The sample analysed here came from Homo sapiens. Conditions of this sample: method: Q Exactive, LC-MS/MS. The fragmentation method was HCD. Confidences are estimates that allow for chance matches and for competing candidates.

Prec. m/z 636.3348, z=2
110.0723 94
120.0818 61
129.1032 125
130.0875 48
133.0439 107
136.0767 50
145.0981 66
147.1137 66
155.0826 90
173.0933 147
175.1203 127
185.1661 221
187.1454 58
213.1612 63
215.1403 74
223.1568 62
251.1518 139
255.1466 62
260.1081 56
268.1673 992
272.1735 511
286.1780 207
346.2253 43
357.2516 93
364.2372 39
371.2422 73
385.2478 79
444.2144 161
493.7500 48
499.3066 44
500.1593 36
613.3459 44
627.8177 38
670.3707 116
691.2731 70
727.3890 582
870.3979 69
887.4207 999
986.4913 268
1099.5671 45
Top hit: ATLVC(cam)GGNQVPR
ID confidence: confident, 99%
Theoretical neutral mass: 1270.6452 Da | Error: +7.7 ppm | Intensity explained: 87% | Protein: Cytosolic 10-formyltetrahydrofolate dehydrogenase (ALDH1L1, O75891) | Position in protein: 770-781 | Stretches of unproven order: A1-T2
Interpreted peaks: 175.1203 is y1 +R | 272.1735 is y2 +P | 371.2422 is y3 +V | 499.3066 is y4 +Q | 613.3459 is y5 +N | 670.3707 is y6 +G | 727.3890 is y7 +G | 887.4207 is y8 +C(cam) | 444.2144 is y8(2+) | 986.4913 is y9 +V | 493.7500 is y9(2+) | 1099.5671 is y10 +L | 173.0933 is b2 +AT | 286.1780 is b3 +L | 385.2478 is b4 +V | 255.1466 is y2-NH3 | 870.3979 is y8-NH3 | 155.0826 is b2-H2O | 268.1673 is b3-H2O | 145.0981 is a2 | 357.2516 is a4 | 627.8177 is p-NH3(2+) | 185.1661 is int LV-CO | 187.1454 is int TL-CO | 213.1612 is int LV | 215.1403 is int TL | 260.1081 is int VC(cam) | 133.0439 is C(cam) immonium